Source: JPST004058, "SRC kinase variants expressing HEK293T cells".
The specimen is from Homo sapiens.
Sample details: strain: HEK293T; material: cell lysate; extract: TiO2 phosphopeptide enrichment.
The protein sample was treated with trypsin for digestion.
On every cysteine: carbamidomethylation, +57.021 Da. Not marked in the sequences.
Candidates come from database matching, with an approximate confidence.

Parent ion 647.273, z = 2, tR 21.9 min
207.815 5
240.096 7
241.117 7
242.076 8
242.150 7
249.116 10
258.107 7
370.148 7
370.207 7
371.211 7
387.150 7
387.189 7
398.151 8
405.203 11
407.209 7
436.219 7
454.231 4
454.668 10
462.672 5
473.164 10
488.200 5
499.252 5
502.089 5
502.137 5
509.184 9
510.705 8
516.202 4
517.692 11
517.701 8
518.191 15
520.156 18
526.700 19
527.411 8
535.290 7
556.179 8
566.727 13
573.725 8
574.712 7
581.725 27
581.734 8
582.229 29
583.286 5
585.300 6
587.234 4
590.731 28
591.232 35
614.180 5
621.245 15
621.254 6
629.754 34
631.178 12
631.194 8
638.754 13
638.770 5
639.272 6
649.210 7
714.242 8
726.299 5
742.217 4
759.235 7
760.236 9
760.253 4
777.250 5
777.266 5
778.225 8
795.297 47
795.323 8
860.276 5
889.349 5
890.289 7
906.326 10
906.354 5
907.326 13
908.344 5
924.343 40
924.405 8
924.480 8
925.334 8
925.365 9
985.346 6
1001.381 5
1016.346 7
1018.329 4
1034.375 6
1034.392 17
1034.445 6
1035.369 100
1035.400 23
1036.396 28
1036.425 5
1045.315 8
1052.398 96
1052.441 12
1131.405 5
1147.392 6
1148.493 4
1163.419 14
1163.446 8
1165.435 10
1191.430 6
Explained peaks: 405.203 -> y3; 795.297 -> y5; 398.151 -> y5++; 924.343 -> y6; 462.672 -> y6++; 1052.398 -> y7; 526.700 -> y7++; 590.731 -> y8++; 242.150 -> b2; 370.207 -> b3; 499.252 -> b4; 889.349 -> b6; 387.189 -> y3-H2O; 631.194 -> y4-NH3; 906.326 -> y6-H2O; 1034.392 -> y7-H2O; 1035.369 -> y7-NH3; 517.701 -> y7-H2O++; 518.191 -> y7-NH3++; 1163.419 -> y8-NH3; 581.725 -> y8-H2O++; 638.754 -> prec-NH3++; 240.096 -> int. QE-H2O; 258.107 -> int. QE; 582.229 -> y8-H2O++ 13C; 591.232 -> y8++ 13C
Rank 1: LQQEFY[+79.9663]EEK
Certainty: confident
Mods: phosphorylation on Y6
Formula: C55H81N12O22P
Calculated monoisotopic mass: 1292.5326 Da
Matched intensity: 49%
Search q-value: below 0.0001
Source protein: B-cell CLL/lymphoma 9 protein (BCL9, O00512)
Neutral mass: 1292.531 Da
Residues the ladder does not order: F5-Y6, E7-K9